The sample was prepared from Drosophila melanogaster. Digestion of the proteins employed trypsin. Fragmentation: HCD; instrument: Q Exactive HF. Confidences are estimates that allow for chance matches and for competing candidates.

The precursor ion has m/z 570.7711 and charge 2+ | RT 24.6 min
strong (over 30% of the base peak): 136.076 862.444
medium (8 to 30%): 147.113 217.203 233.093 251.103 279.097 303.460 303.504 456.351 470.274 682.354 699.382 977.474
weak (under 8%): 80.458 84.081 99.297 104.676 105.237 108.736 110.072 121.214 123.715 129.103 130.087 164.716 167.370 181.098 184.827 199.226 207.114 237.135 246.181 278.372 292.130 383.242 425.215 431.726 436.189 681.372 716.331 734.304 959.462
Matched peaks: 136.076 [Y immonium]; 862.444 [y7]; 977.474 [y8]; 279.097 [b2]; 251.103 [a2]; 699.382 [y6]; 147.113 [y1]; 470.274 [y4]; 682.354 [y6-NH3]; 246.181 [y2]; 431.726 [y7^2]; 110.072 [H immonium]; 383.242 [y3]; 292.130 [internal YQ]; 425.215 [internal TSHV]; 84.081 [K-NH3 immonium]; 130.087 [y1-NH3]; 237.135 [internal HV]; 681.372 [y6-H2O]; 959.462 [y8-H2O]; 129.103 [y1-H2O]
Suggested sequence: YDYQTSHVK (confidence 0.99)
PTMs: none; Elemental formula: C51H73N13O17; Explained intensity: 71%; Backbone bonds with an ion: 7 of 8; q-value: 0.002; Precursor neutral mass: 1139.528 Da; Specificity: one end was not made by the enzyme; Residues whose order the peaks leave open: Q4-T5